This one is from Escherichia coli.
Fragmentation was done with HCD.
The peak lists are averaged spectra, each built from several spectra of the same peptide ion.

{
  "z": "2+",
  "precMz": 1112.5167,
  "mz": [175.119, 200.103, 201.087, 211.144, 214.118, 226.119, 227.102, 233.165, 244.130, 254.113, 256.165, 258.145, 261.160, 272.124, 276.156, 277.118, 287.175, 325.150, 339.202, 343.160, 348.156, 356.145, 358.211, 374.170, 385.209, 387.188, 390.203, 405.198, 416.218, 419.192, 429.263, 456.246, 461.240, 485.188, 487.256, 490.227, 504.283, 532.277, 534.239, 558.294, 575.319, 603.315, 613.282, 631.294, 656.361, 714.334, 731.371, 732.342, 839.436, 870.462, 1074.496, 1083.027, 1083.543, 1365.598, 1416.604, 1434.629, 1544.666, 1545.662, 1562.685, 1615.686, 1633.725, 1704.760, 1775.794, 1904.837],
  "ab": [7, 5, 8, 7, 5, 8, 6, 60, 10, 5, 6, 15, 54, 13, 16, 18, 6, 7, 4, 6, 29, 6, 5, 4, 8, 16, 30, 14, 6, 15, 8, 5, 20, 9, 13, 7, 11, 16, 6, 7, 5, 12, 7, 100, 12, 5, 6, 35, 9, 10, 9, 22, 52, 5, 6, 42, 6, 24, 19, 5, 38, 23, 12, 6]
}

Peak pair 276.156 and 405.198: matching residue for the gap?
The observed gap, 129.042, agrees with the residue mass of glutamate (E), 129.043.

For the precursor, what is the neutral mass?
A neutral mass of 2223.019 Da follows from (m/z − 1.00728) × 2.

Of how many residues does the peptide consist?
A total of 21 residues.

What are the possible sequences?
LFEAAAQC[Carbamidomethyl]SGILAGCTPEEEK
Confidence: 99%

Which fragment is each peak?
200.103 = internal AQ; 201.087 = internal EA; 214.118 = internal AAA; 227.102 = internal PE; 233.165 = a2; 254.113 = internal EAA-H2O; 258.145 = y2-H2O; 261.160 = b2; 272.124 = internal EAA; 276.156 = y2; 277.118 = internal FE; 343.160 = internal EAAA; 348.156 = internal FEA; 356.145 = internal PEE; 387.188 = y3-H2O; 390.203 = b3; 405.198 = y3; 419.192 = internal FEAA; 461.240 = b4; 485.188 = internal PEEE; 504.283 = a5; 532.277 = b5; 534.239 = y4; 575.319 = a6; 603.315 = b6; 613.282 = y5-H2O; 631.294 = y5; 731.371 = b7; 732.342 = y6

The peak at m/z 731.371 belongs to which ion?
The peak at m/z 731.371 is assigned to b7, which represents the first 7 residues (LFEAAAQ), charge 1+.

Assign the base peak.
mz=631.294; ion=y5; description=the last 5 residues (PEEEK), charge 1+

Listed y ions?
y2, y3, y4, y5 and y6.